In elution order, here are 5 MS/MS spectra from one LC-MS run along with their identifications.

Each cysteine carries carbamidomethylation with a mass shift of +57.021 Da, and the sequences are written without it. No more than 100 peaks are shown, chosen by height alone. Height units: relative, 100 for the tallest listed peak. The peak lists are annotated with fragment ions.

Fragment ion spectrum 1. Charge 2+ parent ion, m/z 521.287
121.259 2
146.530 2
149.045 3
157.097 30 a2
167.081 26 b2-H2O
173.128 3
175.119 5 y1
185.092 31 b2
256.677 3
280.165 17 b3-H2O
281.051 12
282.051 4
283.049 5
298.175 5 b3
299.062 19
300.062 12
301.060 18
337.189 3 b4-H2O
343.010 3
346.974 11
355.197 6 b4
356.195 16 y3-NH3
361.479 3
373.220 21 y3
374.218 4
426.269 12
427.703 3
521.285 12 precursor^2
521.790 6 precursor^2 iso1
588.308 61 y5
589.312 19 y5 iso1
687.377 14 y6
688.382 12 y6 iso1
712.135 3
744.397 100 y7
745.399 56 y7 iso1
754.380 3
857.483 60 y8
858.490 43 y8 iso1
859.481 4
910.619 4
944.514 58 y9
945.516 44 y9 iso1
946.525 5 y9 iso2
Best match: PSLGVSQPTR
Match confidence: 0.99
Formula: C44H76N14O15 | Bond coverage: 7 of 9 | Observed mass: 1040.559 Da

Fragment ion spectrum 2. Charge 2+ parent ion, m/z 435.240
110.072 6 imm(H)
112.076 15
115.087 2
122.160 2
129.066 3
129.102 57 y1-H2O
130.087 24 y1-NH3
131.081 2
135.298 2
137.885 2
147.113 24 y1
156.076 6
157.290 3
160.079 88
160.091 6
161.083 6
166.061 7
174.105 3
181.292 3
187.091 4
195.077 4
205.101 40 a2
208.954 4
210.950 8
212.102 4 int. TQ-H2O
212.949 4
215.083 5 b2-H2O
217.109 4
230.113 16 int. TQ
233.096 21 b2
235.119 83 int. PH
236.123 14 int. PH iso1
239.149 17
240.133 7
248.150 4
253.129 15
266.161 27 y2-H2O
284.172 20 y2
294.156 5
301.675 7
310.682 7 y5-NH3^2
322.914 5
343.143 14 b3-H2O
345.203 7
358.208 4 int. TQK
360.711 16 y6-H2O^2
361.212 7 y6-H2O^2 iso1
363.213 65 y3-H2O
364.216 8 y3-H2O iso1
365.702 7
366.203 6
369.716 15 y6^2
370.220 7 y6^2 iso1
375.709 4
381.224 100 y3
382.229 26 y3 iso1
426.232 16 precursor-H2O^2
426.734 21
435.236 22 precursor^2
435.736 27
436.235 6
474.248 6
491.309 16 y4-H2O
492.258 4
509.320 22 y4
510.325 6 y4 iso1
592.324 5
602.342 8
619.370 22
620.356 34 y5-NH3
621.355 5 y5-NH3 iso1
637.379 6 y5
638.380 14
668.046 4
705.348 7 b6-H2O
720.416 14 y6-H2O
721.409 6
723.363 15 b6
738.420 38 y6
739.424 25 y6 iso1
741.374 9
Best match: MTQKPHK
Match confidence: 0.90
Formula: C37H64N12O10S | Bond coverage: 6 of 6 | Observed mass: 868.465 Da

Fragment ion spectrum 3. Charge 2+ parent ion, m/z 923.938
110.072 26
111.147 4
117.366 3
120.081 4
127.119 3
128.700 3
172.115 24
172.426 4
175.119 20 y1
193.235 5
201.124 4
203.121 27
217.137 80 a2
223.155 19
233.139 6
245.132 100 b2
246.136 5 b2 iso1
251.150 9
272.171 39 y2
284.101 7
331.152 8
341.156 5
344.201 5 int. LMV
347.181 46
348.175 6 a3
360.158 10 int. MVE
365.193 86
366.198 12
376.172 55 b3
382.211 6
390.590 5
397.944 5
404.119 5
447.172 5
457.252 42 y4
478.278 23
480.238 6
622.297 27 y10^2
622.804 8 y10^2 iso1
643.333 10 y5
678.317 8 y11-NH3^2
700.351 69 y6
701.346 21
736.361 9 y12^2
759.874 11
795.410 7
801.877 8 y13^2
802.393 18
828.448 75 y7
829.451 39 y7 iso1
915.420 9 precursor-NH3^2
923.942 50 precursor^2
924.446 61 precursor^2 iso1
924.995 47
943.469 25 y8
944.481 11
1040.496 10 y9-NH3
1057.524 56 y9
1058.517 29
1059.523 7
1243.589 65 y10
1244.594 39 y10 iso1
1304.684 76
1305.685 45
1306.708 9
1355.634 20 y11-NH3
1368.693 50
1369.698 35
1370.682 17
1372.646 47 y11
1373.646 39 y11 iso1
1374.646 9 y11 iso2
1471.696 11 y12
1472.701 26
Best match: MLMVEWNDKGWGQPR
Match confidence: 0.99
Formula: C82H123N23O22S2 | Bond coverage: 12 of 14 | Observed mass: 1845.861 Da

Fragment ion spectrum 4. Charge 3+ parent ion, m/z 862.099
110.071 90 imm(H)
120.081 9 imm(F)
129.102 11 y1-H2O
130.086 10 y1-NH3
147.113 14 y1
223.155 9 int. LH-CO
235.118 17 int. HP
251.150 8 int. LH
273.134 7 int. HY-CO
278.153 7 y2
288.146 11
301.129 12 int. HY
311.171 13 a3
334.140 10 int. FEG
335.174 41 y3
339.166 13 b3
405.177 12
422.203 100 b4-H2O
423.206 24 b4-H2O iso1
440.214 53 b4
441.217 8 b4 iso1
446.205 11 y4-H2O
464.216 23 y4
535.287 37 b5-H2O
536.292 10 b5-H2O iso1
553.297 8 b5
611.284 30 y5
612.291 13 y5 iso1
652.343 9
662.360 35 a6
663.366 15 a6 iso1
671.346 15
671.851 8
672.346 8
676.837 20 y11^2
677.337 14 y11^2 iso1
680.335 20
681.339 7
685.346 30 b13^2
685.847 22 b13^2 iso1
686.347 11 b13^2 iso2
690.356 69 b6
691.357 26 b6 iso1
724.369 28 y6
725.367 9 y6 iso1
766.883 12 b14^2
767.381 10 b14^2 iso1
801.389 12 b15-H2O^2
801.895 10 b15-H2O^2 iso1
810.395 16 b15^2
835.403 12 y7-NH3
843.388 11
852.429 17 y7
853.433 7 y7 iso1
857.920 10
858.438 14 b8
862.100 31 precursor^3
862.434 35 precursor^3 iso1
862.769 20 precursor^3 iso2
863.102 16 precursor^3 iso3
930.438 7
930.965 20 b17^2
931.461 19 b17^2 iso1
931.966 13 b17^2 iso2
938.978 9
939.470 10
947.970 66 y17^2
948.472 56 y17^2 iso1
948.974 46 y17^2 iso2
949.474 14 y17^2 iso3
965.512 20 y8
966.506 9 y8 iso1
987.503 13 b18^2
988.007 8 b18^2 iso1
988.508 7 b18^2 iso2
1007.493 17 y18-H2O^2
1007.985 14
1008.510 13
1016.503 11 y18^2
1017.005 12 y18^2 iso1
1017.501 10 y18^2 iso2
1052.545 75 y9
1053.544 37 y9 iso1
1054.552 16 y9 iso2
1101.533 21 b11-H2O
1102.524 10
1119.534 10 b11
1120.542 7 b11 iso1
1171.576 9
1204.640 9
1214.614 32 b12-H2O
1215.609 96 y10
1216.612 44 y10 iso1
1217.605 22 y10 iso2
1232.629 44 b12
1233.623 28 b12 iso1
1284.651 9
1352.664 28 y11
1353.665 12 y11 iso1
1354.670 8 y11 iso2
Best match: [-17.0265]-QNLTLHPASSSLHYSLQLFEGMK
Match confidence: 0.99
Formula: C116H178N30O35S | Bond coverage: 17 of 22 | Observed mass: 2583.275 Da

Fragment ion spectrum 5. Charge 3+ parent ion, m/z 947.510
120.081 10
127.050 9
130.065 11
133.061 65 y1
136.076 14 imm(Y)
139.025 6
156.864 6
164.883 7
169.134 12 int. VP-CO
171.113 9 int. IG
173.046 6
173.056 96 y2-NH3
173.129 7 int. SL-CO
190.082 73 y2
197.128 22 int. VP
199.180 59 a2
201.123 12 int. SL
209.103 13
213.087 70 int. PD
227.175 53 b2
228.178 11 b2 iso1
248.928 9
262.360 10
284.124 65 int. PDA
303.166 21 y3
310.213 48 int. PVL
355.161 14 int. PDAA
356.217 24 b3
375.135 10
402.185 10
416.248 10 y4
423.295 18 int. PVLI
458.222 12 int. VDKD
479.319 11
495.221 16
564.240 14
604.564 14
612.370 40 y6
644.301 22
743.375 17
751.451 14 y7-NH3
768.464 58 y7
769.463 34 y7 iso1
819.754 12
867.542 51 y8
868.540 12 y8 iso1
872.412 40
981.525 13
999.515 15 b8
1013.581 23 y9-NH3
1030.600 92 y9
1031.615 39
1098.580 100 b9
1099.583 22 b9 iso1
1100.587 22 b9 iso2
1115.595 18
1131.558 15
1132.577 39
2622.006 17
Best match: LIEVDKDWVPDAAGTSLYVRPVLIGN
Match confidence: 0.90
Formula: C130H206N32O39 | Bond coverage: 12 of 25 | Observed mass: 2839.508 Da

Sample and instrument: Species of origin: Homo sapiens. The peptide ions were fragmented by HCD.